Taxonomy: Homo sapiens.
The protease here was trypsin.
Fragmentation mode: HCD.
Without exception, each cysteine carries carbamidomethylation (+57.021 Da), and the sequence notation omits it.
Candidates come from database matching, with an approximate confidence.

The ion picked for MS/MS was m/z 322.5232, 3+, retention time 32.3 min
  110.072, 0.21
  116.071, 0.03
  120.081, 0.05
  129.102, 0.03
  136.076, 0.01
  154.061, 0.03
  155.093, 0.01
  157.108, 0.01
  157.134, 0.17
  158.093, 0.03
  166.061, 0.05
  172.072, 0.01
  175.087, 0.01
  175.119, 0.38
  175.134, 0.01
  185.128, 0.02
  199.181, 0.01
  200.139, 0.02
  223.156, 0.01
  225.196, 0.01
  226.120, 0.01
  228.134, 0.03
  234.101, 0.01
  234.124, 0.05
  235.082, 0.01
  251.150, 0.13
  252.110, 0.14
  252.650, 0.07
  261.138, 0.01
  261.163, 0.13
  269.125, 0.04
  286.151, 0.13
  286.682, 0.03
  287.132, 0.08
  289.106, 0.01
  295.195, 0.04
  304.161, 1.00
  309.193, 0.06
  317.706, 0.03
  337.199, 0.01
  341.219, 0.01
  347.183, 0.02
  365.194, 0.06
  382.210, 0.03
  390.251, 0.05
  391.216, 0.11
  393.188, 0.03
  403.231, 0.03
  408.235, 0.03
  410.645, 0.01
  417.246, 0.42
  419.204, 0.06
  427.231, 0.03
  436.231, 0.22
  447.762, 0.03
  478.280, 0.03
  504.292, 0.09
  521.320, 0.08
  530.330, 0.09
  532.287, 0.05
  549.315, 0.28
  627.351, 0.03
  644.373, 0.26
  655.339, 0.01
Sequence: AIHNLLER (99%)
Mods: none; Formula: C42H72N14O12; Theoretical neutral mass: 964.5454 Da; Share of listed intensity explained: 79%; Bond coverage: 7 of 7; Protein's organism: Homo sapiens
Ion assignments:
ion	m/z
imm H	110.072
y1-H2O+	157.108
a2+	157.134
y1-NH3+	158.093
y1+	175.119
b2+	185.128
int NL-CO	200.139
int IH-CO	223.156
int NL	228.134
int IH	251.150
int HN	252.110
y2-H2O+	286.151
y2-NH3+	287.132
y2+	304.161
int NLL	341.219
int IHN	365.194
y6-H2O++	382.210
y6++	391.216
a4+	408.235
y3+	417.246
b4-NH3+	419.204
b4+	436.231
y7++	447.762
int IHNL	478.280
a5+	521.320
y4+	530.330
b5-NH3+	532.287
b5+	549.315
y5-NH3+	627.351
y5+	644.373